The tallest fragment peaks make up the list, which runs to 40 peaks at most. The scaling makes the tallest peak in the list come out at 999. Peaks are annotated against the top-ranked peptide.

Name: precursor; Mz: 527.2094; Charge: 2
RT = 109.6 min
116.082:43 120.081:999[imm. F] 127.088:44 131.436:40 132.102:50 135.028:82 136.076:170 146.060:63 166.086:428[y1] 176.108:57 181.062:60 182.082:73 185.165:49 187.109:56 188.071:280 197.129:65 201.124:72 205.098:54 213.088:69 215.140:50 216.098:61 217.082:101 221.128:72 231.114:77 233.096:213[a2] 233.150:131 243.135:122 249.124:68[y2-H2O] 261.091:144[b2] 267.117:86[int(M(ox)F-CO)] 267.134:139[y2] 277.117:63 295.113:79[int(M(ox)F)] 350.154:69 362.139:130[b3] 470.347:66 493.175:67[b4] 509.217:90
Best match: METMM(ox)FTF
Certainty: moderate, 70%
Also possible: METM(ox)MFTF, very weak, 30%
From protein: Protein S100-A10 (S100A10, P60903) | Location: 9-16 | Taxon: Homo sapiens

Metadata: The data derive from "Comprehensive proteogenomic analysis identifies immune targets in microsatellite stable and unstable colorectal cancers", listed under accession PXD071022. Organism(s): Homo sapiens. Experimental condition: material: primary tumor tissue (large intestine); clinical group: colorectal adenocarcinoma; extract: HLA class I peptides (W6/32 immunoprecipitation). Digestion protocol: none (no protease). Run on Orbitrap Ascend.